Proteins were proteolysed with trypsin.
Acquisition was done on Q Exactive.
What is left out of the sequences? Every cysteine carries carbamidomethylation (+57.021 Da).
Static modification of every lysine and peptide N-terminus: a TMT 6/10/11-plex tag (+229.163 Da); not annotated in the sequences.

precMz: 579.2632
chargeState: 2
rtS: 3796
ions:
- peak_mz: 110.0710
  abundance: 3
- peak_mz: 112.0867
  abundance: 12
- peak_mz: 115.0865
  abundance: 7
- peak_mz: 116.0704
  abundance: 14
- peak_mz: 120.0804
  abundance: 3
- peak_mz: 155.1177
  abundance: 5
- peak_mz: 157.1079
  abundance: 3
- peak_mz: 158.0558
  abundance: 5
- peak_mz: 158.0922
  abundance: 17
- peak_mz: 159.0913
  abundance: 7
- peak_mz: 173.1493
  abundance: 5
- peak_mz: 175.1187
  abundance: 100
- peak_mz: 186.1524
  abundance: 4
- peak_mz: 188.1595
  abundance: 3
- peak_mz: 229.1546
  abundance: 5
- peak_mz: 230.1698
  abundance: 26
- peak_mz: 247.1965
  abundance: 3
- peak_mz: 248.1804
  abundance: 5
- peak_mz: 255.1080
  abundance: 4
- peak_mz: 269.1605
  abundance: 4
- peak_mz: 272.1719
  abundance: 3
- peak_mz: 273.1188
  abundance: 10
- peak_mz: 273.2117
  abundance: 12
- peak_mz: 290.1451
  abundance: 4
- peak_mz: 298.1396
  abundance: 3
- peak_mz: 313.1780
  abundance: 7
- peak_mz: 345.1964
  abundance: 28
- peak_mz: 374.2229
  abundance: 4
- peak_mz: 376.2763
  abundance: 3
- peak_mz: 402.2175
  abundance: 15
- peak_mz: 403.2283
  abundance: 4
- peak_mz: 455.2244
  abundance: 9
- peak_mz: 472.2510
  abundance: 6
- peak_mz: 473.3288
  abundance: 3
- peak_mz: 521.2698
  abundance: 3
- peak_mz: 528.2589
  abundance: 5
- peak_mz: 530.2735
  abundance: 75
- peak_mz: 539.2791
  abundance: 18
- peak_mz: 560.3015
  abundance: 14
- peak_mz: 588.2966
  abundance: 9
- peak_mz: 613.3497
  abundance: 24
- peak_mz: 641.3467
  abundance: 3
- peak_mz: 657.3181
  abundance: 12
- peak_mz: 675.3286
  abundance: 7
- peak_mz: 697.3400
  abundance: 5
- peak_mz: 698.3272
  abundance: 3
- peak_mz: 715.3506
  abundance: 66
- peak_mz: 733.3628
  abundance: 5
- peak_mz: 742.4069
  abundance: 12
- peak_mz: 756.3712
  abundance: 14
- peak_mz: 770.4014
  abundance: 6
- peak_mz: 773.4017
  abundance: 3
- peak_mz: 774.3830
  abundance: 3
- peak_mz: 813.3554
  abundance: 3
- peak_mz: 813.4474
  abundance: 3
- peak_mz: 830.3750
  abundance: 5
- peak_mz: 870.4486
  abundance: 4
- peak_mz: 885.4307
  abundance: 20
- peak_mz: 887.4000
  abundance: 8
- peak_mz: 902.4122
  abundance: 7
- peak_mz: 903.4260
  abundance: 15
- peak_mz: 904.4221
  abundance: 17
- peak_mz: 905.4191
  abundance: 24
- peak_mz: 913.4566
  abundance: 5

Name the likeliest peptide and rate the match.
DGWS[+79.9663]LDR (confidence 0.99)

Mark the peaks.
mz,ion
175.1187,y1
290.1451,y2
403.2283,y3
345.1964,b1
402.2175,b2
588.2966,b3
157.1079,y1-H2O
158.0922,y1-NH3
273.1188,y2-NH3
472.2510,y4-H3PO4
715.3506,y6-H3PO4
657.3181,b4-H3PO4
770.4014,b5-H3PO4
885.4307,b6-H3PO4
374.2229,a2
560.3015,a3
530.2735,precursor-H3PO4 2+
112.0867,R-NH3 immonium
159.0913,W immonium
230.1698,cleaved tag

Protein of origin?
RNA-binding protein 15 (RBM15, Q96T37), residues 619 to 625.

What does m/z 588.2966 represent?
The signal at m/z 588.2966 is annotated b3: the first 3 residues (DGW), charge 1+.

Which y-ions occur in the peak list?
y1, y2 and y3.

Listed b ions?
b1, b2 and b3.